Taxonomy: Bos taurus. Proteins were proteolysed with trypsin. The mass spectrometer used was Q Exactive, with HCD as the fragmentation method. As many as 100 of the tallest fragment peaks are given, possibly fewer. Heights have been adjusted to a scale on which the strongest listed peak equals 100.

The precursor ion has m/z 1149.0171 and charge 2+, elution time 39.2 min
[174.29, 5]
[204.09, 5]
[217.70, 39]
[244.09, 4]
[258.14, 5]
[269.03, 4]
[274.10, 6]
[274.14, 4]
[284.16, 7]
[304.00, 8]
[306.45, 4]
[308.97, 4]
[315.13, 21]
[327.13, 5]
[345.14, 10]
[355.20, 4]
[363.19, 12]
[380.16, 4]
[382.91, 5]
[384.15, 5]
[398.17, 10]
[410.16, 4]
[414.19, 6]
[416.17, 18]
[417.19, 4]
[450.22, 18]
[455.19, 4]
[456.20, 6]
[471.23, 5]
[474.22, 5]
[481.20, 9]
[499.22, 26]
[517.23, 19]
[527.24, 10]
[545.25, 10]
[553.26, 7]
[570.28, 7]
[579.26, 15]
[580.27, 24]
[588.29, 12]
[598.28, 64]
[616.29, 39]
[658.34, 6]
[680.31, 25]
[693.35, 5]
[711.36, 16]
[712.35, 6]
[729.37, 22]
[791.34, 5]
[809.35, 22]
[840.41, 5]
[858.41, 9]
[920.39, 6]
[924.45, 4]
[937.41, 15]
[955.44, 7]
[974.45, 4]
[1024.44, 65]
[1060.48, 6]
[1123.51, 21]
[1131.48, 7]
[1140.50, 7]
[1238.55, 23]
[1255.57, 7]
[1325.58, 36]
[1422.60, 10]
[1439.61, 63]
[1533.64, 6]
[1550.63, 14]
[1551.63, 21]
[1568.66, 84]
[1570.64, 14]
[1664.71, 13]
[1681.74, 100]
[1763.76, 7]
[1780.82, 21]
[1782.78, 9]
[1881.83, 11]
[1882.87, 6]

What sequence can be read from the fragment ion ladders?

From precursor m/z 1149.0171 and charge 2+, the neutral mass comes to 2296.020 Da.

y ions, from the C-terminus, starting at water plus a proton (19.018):
y? 363.19: +344.17 = a stretch that the mass alone does not identify
y? 450.22: +87.03 = S
y? 579.26: +129.04 = E
y? 680.31: +101.05 = T
y? 809.35: +129.04 = E
y? 937.41: +128.06 = Q
y? 1024.44: +87.03 = S
y? 1123.51: +99.07 = V
y? 1238.55: +115.04 = D
y? 1325.58: +87.03 = S
y? 1439.61: +114.03 = N
y? 1568.66: +129.05 = E
y? 1681.74: +113.08 = L/I
y? 1780.82: +99.08 = V
Going from the last y ion to the whole peptide (MH+): 516.21 = a stretch that the mass alone does not identify

The b ladder begins at 1.007 (a proton) and is read from the N-terminus:
b? 315.13: +314.12 = possibly Q + W (order not shown)
b? 416.17: +101.04 = T
b? 517.23: +101.06 = T
b? 616.29: +99.06 = V
b? 729.37: +113.08 = L/I
b? 858.41: +129.04 = E

Sequence with mass gaps: (314.12 Da)TTVLENSDVSQETES(344.17 Da). I and L are not distinguished.

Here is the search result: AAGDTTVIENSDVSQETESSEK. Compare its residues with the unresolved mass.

The gap of 314.12 is AAGD, calculated 314.123.
The gap of 344.17 is SEK, calculated 344.170.
Whole peptide: calculated 2296.019 Da, measured 2296.020.

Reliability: near certain, 99%
Labelled peaks:
363.19: y3
450.22: y4
579.26: y5
680.31: y6
809.35: y7
937.41: y8
1024.44: y9
1123.51: y10
1238.55: y11
1325.58: y12
1439.61: y13
1568.66: y14
1681.74: y15
1780.82: y16
1881.83: y17
315.13: b4
416.17: b5
517.23: b6
616.29: b7
729.37: b8
858.41: b9
258.14: y2-H2O
791.34: y7-H2O
920.39: y8-NH3
1422.60: y13-NH3
1550.63: y14-H2O
1551.63: y14-NH3
1664.71: y15-NH3
1763.76: y16-NH3
398.17: b5-H2O
499.22: b6-H2O
598.28: b7-H2O
711.36: b8-H2O
840.41: b9-H2O
955.44: b10-NH3
1255.57: b13-H2O
588.29: a7
1140.50: precursor-NH3²⁺
244.09: int EN
274.10: int GDT
327.13: int SQE-H2O
345.14: int SQE